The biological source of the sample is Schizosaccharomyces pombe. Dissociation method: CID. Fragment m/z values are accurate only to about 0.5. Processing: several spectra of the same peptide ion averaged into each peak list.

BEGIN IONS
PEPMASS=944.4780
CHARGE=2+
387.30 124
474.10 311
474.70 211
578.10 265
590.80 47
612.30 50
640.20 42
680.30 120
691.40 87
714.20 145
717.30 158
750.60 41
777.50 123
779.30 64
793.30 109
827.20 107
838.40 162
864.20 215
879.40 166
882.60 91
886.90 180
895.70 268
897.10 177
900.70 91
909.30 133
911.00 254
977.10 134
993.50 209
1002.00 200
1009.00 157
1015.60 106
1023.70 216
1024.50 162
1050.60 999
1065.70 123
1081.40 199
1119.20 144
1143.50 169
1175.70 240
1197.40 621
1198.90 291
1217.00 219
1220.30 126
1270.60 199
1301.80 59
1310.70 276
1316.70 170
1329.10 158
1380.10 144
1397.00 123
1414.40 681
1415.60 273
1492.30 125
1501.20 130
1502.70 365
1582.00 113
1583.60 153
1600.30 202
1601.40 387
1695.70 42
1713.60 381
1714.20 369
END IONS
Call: DYAEVIFGENYLSVLR
Posterior probability: 99%
Modified residues: none | Theoretical neutral mass: 1886.9414 Da | Bonds covered: 10 of 15 | Protein: Proteasome component ecm29 (ecm29, Q9P7H8)
Fragment ions: y9 1050.60, b12 1414.40, y10 1197.40, b15 1713.60, y4 474.10, y11 1310.70, b12 isotope 1415.60, b5 578.10, y7 864.20, y8 993.50, y15^2 886.90, b7 838.40, b14-NH3 1583.60, y3 387.30, b6 691.40, b15-H2O 1695.70, y6 750.60